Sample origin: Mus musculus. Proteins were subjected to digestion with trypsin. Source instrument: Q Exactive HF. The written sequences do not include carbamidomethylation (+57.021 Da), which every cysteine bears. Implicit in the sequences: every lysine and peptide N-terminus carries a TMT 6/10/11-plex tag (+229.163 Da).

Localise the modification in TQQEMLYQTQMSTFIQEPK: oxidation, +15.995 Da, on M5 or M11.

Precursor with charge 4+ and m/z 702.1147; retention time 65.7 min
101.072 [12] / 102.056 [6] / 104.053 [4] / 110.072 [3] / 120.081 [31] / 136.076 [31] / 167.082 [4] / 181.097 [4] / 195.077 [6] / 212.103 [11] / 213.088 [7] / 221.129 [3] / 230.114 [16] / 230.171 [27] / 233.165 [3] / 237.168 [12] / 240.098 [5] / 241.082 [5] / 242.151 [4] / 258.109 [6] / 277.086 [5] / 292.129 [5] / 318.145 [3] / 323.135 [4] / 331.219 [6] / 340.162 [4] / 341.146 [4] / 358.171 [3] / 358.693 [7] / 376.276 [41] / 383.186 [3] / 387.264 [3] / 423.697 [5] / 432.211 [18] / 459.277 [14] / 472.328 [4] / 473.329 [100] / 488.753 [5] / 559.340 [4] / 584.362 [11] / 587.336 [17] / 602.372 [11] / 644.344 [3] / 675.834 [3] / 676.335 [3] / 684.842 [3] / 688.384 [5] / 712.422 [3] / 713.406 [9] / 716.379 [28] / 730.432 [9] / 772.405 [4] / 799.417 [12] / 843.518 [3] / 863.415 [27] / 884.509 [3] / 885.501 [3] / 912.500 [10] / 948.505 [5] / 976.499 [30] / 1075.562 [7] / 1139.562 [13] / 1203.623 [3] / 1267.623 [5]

Site: M5. Peptide: TQQEM(ox)LYQTQMSTFIQEPK. There is a fit between b5 at 863.415, b6 at 976.499 and b7 at 1139.562 and M5, and none between b5 at 863.415, b6 at 976.499 and b7 at 1139.562 and M11.

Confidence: 99%
Fragment annotation:
ion	m/z
y1 +K	376.276
y2 +P	473.329
y2^2+	237.168
y3 +E	602.372
y4 +Q	730.432
y5 +I	843.518
b1 +T	331.219
b2 +Q	459.277
b3 +Q	587.336
b4 +E	716.379
b5 +M(ox)	863.415
b6 +L	976.499
b7 +Y	1139.562
b8 +Q	1267.623
y3-H2O	584.362
y4-H2O	712.422
y4-NH3	713.406
b5-CH4SO	799.417
b6-CH4SO	912.500
b7-CH4SO	1075.562
b8-CH4SO	1203.623
a3	559.340
a4	688.384
a6	948.505
internal QT-H2O	212.103
internal QT	230.114
internal QE-H2O	240.098
internal IQ	242.151
internal QE	258.109
internal EM(ox)	277.086
internal YQ	292.129
internal QTQ-H2O	340.162
internal QTQ	358.171
imm(Q)	101.072
imm(E)	102.056
imm(M)	104.053
imm(F)	120.081
imm(Y)	136.076
whole tag	230.171